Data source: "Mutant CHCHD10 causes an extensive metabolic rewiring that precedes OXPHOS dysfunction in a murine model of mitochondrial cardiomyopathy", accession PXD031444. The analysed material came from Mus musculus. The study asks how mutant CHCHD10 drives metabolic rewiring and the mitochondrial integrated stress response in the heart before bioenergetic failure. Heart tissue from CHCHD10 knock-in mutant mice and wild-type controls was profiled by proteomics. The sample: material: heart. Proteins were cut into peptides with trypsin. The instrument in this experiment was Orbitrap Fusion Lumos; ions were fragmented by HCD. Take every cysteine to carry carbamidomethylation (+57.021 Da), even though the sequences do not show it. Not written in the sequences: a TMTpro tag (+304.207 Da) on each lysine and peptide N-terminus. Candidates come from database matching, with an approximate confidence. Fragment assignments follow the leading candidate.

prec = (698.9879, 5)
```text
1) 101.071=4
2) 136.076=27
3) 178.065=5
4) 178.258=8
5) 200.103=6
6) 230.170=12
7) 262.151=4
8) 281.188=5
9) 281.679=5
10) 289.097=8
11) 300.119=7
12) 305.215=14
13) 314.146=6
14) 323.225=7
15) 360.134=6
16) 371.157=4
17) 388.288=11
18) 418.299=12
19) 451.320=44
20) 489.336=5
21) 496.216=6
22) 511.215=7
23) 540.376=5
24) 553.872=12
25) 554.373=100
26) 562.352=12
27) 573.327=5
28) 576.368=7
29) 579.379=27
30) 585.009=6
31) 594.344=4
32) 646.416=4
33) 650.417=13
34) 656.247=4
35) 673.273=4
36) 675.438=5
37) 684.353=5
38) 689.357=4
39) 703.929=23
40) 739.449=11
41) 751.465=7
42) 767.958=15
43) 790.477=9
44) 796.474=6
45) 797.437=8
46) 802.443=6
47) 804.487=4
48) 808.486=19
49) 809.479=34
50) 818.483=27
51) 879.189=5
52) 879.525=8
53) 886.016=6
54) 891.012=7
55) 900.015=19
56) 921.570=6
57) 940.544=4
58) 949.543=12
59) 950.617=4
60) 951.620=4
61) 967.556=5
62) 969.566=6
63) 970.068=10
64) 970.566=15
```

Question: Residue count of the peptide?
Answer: 25 residues long.

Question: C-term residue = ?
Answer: K, lysine.

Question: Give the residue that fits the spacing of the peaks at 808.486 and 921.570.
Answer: Between the peaks lies a gap of 113.084, matching leucine or isoleucine (L/I), for which the residue mass is 113.084.

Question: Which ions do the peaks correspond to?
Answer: 451.320 is y1 +K; 579.379 is y2 +Q; 650.417 is y3 +A; 751.465 is y4 +T; 808.486 is y5 +G; 921.570 is y6 +L; 418.299 is b1 +I; 489.336 is b2 +A; 576.368 is b3 +S; 675.438 is b4 +V; 554.373 is b5(2+) +K; 646.416 is b7(2+) +PS; 703.929 is b8(2+) +D; 739.449 is b9(2+) +A; 767.958 is b10(2+) +G; 818.483 is b11(2+) +T; 900.015 is b12(2+) +Y; 949.543 is b13(2+) +V; 562.352 is y2-NH3; 281.679 is y2-NH3(2+); 790.477 is y5-H2O; 809.479 is b11-H2O(2+); 891.012 is b12-H2O(2+); 940.544 is b13-H2O(2+); 200.103 is int(QA); 289.097 is int(CQ); 300.119 is int(PSD); 314.146 is int(AQN); 360.134 is int(CQA); 371.157 is int(PSDA); 101.071 is Q immonium; 136.076 is Y immonium; 305.215 is tag ion

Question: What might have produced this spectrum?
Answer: IASVKPSDAGTYVCQAQNALGTAQK
Estimated probability: 99%

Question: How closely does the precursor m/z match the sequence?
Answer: The error is -1.2 ppm relative to the theoretical m/z of 698.9887.

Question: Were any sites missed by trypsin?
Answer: The peptide contains none.